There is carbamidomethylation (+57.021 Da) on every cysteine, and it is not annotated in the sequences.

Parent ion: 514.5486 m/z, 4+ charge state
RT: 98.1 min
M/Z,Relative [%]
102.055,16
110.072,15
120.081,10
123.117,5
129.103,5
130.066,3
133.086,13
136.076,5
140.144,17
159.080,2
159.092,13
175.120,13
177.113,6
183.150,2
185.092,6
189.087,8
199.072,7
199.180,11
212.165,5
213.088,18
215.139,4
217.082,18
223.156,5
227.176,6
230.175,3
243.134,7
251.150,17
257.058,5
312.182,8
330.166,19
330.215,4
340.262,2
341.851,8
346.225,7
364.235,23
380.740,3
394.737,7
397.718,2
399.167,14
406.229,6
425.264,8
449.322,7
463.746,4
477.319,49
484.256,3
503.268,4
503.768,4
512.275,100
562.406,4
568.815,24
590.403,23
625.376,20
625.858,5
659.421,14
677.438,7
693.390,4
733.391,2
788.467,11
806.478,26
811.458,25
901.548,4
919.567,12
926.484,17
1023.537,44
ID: HLLLLSELLPDWLSLHR, very strong
PTMs: none | Elemental formula: C97H155N25O24 | Error: -1.2 ppm | Share of listed intensity explained: 88% | Bonds covered: 14 of 16 | Source protein: DNA replication factor Cdt1 (CDT1, Q9H211) | Species: Homo sapiens | Observed mass: 2054.165 Da
What each peak is:
  175.120 y1 +R
  312.182 y2 +H
  425.264 y3 +L
  625.376 y5 +LS
  811.458 y6 +W
  406.229 y6^2
  926.484 y7 +D
  463.746 y7^2
  1023.537 y8 +P
  512.275 y8^2
  341.851 y8^3
  568.815 y9^2 +L
  733.391 y12^2 +SEL
  251.150 b2 +HL
  364.235 b3 +L
  477.319 b4 +L
  590.403 b5 +L
  677.438 b6 +S
  806.478 b7 +E
  919.567 b8 +L
  397.718 y6-NH3^2
  503.268 y8-H2O^2
  346.225 b3-H2O
  659.421 b6-H2O
  330.215 b6-H2O^2
  788.467 b7-H2O
  394.737 b7-H2O^2
  901.548 b8-H2O
  223.156 a2
  449.322 a4
  562.406 a5
  185.092 PD-CO internal
  189.087 SE-CO internal
  199.072 SE-H2O internal
  199.180 LL-CO internal
  213.088 PD internal
  215.139 EL-CO internal
  217.082 SE internal
  227.176 LL internal
  243.134 EL internal
  330.166 LSE internal
  340.262 LLL internal
  399.167 PDW internal
  102.055 imm. E
  110.072 imm. H
  159.092 imm. W
  503.768 y8-H2O^2 iso1

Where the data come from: Sample species: Homo sapiens. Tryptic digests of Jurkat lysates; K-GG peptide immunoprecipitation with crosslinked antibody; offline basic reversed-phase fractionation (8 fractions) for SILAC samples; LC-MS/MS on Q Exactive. Conditions of this sample: extract: K-GG peptide immunoprecipitation; treatment: none. Proteolytic enzyme: trypsin. Which fragmentation method? HCD.